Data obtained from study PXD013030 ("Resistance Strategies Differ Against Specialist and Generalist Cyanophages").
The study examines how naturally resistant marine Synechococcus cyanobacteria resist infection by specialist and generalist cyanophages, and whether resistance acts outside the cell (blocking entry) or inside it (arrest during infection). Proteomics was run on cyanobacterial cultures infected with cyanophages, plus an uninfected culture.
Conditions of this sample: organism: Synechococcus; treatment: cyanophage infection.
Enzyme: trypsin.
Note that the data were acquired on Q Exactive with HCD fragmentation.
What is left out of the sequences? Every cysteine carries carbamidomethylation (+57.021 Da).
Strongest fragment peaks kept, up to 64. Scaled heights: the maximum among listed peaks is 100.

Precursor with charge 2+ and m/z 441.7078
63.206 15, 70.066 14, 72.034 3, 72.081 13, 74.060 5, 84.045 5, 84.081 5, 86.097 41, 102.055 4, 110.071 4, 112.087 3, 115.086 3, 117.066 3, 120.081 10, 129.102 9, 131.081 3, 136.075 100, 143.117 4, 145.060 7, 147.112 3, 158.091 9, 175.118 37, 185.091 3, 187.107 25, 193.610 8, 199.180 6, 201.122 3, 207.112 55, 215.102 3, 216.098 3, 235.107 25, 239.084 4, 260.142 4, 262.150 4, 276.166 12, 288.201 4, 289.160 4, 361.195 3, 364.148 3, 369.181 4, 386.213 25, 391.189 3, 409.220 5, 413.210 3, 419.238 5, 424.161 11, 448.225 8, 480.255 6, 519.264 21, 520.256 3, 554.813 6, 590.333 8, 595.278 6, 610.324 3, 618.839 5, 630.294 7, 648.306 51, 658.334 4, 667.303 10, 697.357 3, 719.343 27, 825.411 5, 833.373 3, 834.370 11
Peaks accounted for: y_1 +R = 175.12, y_2 +W = 361.20, y_3 +S = 448.23, y_4 +A = 519.26, y_5 +E = 648.31, y_6 +A = 719.34, b_2 +YA = 235.11, b_3 +E = 364.15, y_1-NH3 = 158.09, y_5-H2O = 630.29, a_2 = 207.11, immonium E-H2O = 84.05, immonium E = 102.06, immonium R-NH3 = 112.09, immonium Y = 136.08
Sequences that fit:
#1 YAEASWR - 99%
Molecular formula: C40H55N11O12; Precursor mass error: -2.4 ppm; Share of listed intensity explained: 50%; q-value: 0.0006; Order not shown by the fragments: none